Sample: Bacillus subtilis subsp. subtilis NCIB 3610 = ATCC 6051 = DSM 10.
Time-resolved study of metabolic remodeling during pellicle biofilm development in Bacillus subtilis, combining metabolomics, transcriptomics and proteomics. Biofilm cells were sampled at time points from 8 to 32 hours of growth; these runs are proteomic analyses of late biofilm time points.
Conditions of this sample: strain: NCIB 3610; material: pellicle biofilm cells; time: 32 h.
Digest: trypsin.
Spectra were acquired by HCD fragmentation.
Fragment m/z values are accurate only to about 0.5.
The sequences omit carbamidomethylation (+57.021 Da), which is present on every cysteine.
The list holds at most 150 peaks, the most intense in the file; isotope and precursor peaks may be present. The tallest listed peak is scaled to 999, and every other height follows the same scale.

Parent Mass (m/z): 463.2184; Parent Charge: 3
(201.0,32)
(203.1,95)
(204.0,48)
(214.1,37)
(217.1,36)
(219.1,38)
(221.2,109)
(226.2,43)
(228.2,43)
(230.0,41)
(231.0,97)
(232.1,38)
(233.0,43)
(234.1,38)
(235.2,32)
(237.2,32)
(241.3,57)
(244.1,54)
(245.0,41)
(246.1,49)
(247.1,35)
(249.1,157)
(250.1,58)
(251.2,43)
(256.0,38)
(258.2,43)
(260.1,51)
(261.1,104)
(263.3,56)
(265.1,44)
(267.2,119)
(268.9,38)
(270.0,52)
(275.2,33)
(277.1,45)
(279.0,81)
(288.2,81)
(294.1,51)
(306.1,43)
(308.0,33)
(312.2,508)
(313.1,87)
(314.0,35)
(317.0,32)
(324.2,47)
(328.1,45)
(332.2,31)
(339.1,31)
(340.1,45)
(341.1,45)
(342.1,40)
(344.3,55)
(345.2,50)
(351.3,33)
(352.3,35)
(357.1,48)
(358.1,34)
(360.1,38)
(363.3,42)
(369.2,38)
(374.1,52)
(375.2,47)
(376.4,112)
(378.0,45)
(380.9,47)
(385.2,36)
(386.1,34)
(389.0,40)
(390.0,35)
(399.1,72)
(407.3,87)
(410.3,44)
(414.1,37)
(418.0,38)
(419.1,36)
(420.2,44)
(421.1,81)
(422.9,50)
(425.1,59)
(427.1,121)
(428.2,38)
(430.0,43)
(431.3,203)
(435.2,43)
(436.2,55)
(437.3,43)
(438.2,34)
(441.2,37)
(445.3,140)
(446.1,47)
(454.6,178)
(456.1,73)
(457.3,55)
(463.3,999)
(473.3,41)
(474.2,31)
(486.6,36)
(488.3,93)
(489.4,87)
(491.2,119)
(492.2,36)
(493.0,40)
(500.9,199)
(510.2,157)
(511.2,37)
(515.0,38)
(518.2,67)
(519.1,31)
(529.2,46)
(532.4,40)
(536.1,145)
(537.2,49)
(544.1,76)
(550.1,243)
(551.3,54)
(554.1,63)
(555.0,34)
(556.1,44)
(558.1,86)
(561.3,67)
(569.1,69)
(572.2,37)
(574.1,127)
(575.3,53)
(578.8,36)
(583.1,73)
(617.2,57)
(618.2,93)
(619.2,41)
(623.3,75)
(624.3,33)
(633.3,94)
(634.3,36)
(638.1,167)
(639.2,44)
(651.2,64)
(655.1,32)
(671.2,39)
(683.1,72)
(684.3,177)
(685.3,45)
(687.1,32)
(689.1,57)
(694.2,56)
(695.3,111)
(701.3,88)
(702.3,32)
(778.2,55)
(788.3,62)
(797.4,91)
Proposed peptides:
1) KEYETVFDDNK, high
Elemental formula: C61H90N14O23; Precursor error: +2.2 ppm; Intensity explained: 8%; Bond coverage: 7 of 10; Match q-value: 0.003; Organism: Bacillus subtilis; Neutral mass: 1386.633 Da; Residues whose order the peaks leave open: K1-E2, N10-K11
Ions assigned: 550.1 -> b(4) | 638.1 -> y(5) | 491.2 -> y(4) | 261.1 -> y(2) | 421.1 -> b(3) | 651.2 -> b(5) | 639.2 -> y(5) isotope | 258.2 -> b(2) | 492.2 -> y(4) isotope